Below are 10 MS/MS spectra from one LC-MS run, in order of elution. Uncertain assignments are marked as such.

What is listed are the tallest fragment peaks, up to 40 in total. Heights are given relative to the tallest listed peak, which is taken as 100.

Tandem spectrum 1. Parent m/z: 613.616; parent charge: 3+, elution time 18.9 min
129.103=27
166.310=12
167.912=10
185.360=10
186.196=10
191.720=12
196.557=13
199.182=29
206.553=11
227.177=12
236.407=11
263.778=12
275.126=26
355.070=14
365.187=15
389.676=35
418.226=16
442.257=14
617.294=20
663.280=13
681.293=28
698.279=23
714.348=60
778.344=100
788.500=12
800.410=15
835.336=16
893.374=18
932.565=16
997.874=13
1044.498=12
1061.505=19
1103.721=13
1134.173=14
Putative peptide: ILHHSTEQDPSNDM(+15.99)AK (prob. 90%)
Theoretical neutral mass: 1837.8265 Da; Bond coverage: 5 of 15; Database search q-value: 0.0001
Annotated peaks: y1-H2O = 129.103; a2 = 199.182; b2 = 227.177; int. HH = 275.126; y3 = 365.187; y7 2+ = 389.676; y6-CH4SO = 617.294; y6-H2O = 663.280; y6 = 681.293; y7-CH4SO = 714.348; y7 = 778.344; b7-H2O = 800.410; y8 = 893.374; b9 = 1061.505

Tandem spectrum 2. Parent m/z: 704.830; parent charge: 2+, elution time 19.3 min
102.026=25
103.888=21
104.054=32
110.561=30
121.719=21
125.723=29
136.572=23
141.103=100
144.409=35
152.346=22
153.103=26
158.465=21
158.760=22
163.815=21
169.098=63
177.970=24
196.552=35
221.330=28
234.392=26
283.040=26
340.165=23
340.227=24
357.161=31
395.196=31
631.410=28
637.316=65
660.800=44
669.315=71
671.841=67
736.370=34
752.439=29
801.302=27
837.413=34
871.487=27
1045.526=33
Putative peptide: APM(+15.99)QQTTQQTMK (prob. 85%)
Theoretical neutral mass: 1407.6486 Da; Bond coverage: 4 of 11; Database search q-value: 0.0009
Annotated peaks: imm(M) = 104.054; a2 = 141.103; b2 = 169.098; y11-CH4SO 2+ = 637.316; y11-NH3 2+ = 660.800; y11 2+ = 669.315; y6 = 736.370; y7 = 837.413

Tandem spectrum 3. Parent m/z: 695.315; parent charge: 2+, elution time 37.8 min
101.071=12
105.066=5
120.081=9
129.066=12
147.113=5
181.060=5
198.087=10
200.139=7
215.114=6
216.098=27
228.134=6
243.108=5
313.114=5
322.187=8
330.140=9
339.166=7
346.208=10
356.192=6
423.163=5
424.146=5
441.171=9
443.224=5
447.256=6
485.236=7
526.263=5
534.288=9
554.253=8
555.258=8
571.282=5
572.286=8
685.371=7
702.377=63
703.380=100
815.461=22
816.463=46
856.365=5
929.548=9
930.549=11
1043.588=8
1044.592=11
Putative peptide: FSEVASQYSEDK (prob. 60%)
Annotated peaks: imm(Q) = 101.071; imm(F) = 120.081; y1 = 147.113; y7 = 856.365

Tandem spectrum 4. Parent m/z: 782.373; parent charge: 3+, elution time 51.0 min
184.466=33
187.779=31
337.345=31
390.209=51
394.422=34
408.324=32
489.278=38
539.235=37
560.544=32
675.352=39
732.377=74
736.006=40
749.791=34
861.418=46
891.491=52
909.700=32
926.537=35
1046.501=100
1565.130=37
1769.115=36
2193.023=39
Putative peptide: QQHYQQQGSTLGQEGWVGTGR (prob. 90%)
Theoretical neutral mass: 2344.0945 Da; Bond coverage: 6 of 20; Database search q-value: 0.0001
Annotated peaks: y4 = 390.209; y5 = 489.278; b4-H2O = 539.235; y6 = 675.352; y7 = 732.377; y8 = 861.418; y10 = 1046.501

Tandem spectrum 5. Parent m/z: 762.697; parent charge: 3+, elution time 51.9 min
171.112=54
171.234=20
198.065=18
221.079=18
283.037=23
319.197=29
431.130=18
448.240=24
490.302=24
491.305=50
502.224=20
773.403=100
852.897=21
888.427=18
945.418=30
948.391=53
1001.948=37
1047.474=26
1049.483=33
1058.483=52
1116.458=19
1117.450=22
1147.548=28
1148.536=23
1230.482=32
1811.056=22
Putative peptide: AVLNGEVEDRDEADPVEETAK (prob. 90%)
Theoretical neutral mass: 2285.0659 Da; Bond coverage: 6 of 20; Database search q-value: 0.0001
Annotated peaks: b2 = 171.112; y3 = 319.197; y4 = 448.240; y7 = 773.403; y8 = 888.427; y18 2+ = 1001.948; y19-H2O 2+ = 1049.483; y19 2+ = 1058.483

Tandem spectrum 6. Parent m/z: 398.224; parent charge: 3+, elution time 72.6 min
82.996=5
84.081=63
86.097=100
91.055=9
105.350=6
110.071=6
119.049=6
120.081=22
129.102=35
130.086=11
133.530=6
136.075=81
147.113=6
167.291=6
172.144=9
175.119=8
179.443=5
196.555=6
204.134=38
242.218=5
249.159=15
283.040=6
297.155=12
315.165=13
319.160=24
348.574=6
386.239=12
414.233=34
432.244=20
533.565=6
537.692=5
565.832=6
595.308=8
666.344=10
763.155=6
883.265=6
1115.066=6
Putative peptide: KADVLAYLDGK (prob. 99%)
Theoretical neutral mass: 1191.6499 Da; Bond coverage: 8 of 10; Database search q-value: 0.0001
Annotated peaks: imm(K-NH3) = 84.081; imm(L/I) = 86.097; y1-H2O = 129.102; y1-NH3 = 130.086; imm(Y) = 136.075; y1 = 147.113; a2 = 172.144; y2 = 204.134; b3-H2O = 297.155; b3 = 315.165; y3 = 319.160; a4 = 386.239; b4 = 414.233; y4 = 432.244; y5 = 595.308; y6 = 666.344

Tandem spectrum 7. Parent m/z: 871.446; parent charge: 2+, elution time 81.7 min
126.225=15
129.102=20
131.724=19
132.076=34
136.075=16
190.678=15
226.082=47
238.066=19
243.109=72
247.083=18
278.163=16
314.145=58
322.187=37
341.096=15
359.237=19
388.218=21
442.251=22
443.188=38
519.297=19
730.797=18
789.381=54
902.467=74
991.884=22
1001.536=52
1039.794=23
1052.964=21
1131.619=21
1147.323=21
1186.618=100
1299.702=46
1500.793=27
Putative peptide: NQAELGQVLNNSDLAR (prob. 99%)
Theoretical neutral mass: 1740.8755 Da; Bond coverage: 8 of 15; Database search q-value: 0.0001
Annotated peaks: b2-NH3 = 226.082; b2 = 243.109; b3 = 314.145; y3 = 359.237; b4 = 443.188; y7 = 789.381; y8 = 902.467; y9 = 1001.536; y11 = 1186.618; y12 = 1299.702

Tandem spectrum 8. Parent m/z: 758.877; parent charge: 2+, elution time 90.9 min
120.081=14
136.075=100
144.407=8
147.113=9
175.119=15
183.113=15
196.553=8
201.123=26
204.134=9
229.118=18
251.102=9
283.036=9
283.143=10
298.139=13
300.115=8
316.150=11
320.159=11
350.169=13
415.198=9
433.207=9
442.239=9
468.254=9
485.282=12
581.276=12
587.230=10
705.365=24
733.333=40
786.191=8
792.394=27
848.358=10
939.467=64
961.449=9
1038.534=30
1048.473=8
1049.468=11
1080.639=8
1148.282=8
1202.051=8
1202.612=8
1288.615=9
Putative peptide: EVSYVFSGYGPGVR (prob. 99%)
Theoretical neutral mass: 1515.7358 Da; Bond coverage: 8 of 13; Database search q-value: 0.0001
Annotated peaks: imm(F) = 120.081; imm(Y) = 136.075; y1 = 175.119; a2 = 201.123; b2 = 229.118; int. SY = 251.102; b3-H2O = 298.139; b3 = 316.150; int. VSY = 350.169; y5-NH3 = 468.254; y5 = 485.282; y7 = 705.365; y8 = 792.394; y9 = 939.467; y10 = 1038.534
Looks chimeric with: VGYFSLDPDSTADK (2+, m/z 757.85): y1 = 147.113; b3 = 320.159; y7 = 733.333; y8 = 848.358; y9 = 961.449; y10 = 1048.473

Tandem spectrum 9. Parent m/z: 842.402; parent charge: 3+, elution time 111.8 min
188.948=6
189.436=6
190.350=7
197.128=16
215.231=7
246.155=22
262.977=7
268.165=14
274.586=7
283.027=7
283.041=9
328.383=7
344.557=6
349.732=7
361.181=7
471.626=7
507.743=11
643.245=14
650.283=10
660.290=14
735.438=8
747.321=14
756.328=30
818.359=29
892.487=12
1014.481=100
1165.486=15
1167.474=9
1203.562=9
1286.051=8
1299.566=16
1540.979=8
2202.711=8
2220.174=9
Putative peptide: FNDEHIPDSPFIVPVASPSDDAR (prob. 90%)
Theoretical neutral mass: 2524.1870 Da; Bond coverage: 9 of 22; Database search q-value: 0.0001
Annotated peaks: int. VP = 197.128; y2 = 246.155; int. PVA = 268.165; y3 = 361.181; y10 2+ = 507.743; b5 = 643.245; b11 2+ = 650.283; y6 = 660.290; y7 = 747.321; b6 = 756.328; y8 = 818.359; y10 = 1014.481; b11 = 1299.566

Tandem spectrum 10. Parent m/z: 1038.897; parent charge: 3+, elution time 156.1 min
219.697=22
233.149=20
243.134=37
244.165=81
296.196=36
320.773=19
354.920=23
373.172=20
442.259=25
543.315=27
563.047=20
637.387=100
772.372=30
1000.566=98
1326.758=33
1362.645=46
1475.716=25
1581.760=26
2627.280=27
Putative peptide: IEGITEEFSNLELLSLINVGLTSVADIPK (prob. 90%)
Theoretical neutral mass: 3113.6748 Da; Bond coverage: 8 of 28; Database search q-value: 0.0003
Annotated peaks: b2 = 243.134; y2 = 244.165; int. SVAD = 373.172; y5 = 543.315; b7 = 772.372; y10 = 1000.566; y13 = 1326.758; b12 = 1362.645; b13 = 1475.716

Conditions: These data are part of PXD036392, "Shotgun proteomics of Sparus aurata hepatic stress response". Origin (species): Sparus aurata. Sample conditions: material: liver; trial: overcrowding; time: 54 days. enzyme=trypsin. Data acquired on Q Exactive.